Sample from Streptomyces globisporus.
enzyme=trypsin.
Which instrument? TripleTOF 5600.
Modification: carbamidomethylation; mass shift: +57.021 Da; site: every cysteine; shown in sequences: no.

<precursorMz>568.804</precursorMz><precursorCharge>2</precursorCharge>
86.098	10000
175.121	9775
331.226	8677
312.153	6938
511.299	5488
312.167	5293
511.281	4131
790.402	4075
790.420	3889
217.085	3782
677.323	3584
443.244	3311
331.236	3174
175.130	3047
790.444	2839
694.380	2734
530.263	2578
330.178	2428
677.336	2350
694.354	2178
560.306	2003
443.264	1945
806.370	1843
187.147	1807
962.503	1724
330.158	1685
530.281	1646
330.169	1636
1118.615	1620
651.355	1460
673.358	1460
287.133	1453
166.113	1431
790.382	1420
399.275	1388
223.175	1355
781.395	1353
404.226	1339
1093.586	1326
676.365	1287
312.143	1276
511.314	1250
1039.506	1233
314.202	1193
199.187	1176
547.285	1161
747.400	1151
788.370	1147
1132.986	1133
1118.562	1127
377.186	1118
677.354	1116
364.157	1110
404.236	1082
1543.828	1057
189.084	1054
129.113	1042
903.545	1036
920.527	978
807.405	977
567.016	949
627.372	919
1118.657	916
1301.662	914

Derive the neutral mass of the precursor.
1135.593 Da = 2 × (m/z − 1.00728).

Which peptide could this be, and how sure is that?
DTILFTDRR
Confidence: high

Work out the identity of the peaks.
175.12 [y1 +R], 331.23 [y2 +R], 547.29 [y4 +TD], 694.35 [y5 +F], 404.23 [y6²⁺ +L], 920.53 [y7 +I], 511.30 [y8²⁺ +T], 217.09 [b2 +DT], 330.17 [b3 +I], 443.24 [b4 +L], 962.50 [b8], 314.20 [y2-NH3], 530.26 [y4-NH3], 676.37 [y5-H2O], 677.34 [y5-NH3], 790.42 [y6-NH3], 312.15 [b3-H2O], 673.36 [b6-H2O], 788.37 [b7-H2O], 189.08 [a2], 560.31 [prec-NH3²⁺], 86.10 [imm(L/I)], 129.11 [imm(R)]